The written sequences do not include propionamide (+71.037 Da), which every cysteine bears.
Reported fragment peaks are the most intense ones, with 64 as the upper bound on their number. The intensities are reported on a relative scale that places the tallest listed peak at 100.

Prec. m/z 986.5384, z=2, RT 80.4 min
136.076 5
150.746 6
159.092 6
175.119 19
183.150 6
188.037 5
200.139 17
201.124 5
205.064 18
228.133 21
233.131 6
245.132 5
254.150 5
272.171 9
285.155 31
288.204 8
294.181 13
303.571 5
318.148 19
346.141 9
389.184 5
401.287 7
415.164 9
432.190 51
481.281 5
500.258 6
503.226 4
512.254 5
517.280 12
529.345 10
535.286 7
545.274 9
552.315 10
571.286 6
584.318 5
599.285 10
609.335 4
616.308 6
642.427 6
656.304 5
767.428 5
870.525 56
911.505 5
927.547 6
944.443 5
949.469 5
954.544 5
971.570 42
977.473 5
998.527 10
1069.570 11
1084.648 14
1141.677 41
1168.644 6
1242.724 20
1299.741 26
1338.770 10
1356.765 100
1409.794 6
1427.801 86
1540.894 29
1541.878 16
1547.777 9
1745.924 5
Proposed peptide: NLGM[Oxidation]IAGGTGITPMLQLIR
Conf.: 99%
Modifications: oxidation on M4 | Chemical formula: C85H150N24O25S2 | Monoisotopic mass: 1971.0645 Da | Mass error: -1.2 ppm | Intensity explained: 78% | From protein: NADH-cytochrome b5 reductase 1 (CYB5R1, Q3MHW9) | Protein positions: 178-196 | Protein's organism: Bos taurus | Observed mass: 1971.062 Da
Ion assignments: y1 175.119, y2 288.204, y3 401.287, y4 529.345, y5 642.427, y7 870.525, y8 971.570, y9 1084.648, y10 1141.677, y11 1242.724, y12 1299.741, y13 1356.765, y14 1427.801, y15 1540.894, b2 228.133, b3 285.155, b4 432.190, b5 545.274, b6 616.308, y8-NH3 954.544, y13-H2O 1338.770, y14-H2O 1409.794, b4-NH3 415.164, b6-CH4SO 552.315, b6-NH3 599.285, b7-CH4SO 609.335, b7-NH3 656.304, a2 200.139, a5 517.280, internal GM[Oxidation] 205.064, internal ML 245.132, internal LGM[Oxidation] 318.148, internal GM[Oxidation]IA 389.184

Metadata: The sample material stems from Bos taurus. Recorded for this sample: strain: German Holstein; material: kidney cortex and medulla; medium: total mixed ration, 15% crude protein. The proteins had been digested by trypsin. MS instrument: Q Exactive HF.